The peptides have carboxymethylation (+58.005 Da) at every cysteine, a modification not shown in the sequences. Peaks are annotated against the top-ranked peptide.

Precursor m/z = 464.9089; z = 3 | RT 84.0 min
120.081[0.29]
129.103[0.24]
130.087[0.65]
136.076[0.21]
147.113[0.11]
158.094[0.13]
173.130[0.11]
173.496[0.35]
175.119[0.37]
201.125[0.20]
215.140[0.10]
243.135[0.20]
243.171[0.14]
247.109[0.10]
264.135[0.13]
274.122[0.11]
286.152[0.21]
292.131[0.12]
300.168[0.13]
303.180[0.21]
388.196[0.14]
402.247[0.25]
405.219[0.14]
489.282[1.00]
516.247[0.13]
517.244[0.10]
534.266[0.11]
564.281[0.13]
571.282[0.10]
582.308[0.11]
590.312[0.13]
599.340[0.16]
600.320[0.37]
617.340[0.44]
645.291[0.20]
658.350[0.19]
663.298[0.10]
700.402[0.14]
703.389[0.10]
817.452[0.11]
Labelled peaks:
  175.119 y1
  303.180 y2
  402.247 y3
  489.282 y4
  617.340 y5
  292.131 b2
  405.219 b3
  534.266 b4
  663.298 b5
  158.094 y1-17
  286.152 y2-17
  600.320 y5-17
  300.168 y5-18^2+
  274.122 b2-18
  516.247 b4-18
  645.291 b5-18
  264.135 a2
  215.140 internal-LE-28
  243.135 internal-LE
  136.076 Y immonium
Candidates, best first:
1) QYLEELQSVQR | very high
PTMs: none; Formula: C60H97N17O21; Theoretical neutral mass: 1391.7045 Da; Error: +0.3 ppm; Bonds covered: 9 of 10; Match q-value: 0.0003; Protein: Myosin phosphatase Rho-interacting protein (MPRIP, Q6WCQ1); Location: 808-818; Organism: Homo sapiens; Precursor neutral mass: 1391.705 Da

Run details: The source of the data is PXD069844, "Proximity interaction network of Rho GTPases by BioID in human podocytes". The sample was obtained from Homo sapiens. Conditions of this sample: material: immortalized podocytes, streptavidin pulldown; treatment: BioID bait Rac1; genotype: wild type. Protein cleavage by trypsin. These spectra were measured on Orbitrap Fusion.